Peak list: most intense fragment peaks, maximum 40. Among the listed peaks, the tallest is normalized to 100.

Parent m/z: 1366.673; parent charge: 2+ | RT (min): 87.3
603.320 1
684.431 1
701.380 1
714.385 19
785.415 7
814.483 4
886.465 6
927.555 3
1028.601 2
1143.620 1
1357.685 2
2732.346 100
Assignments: y6+ at 714.39; y7+ +A at 785.42; y8+ +T at 886.47; b8+ at 927.56; b9+ +T at 1028.60; b10+ +D at 1143.62; prec-H2O++ at 1357.69; prec+ at 2732.35
Rank 1: VPEYLIVITDGESTDDVTAPAEELR
Probability: 90%
Mods: none
Molecular formula: C119H190N28O45
Cleavages seen: 6 of 24
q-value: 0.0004

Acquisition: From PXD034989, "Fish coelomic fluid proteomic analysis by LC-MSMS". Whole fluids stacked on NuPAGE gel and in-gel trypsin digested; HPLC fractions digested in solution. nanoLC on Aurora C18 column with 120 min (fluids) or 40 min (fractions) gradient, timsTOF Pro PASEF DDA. For digestion, trypsin was used. Data were collected on timsTOF Pro.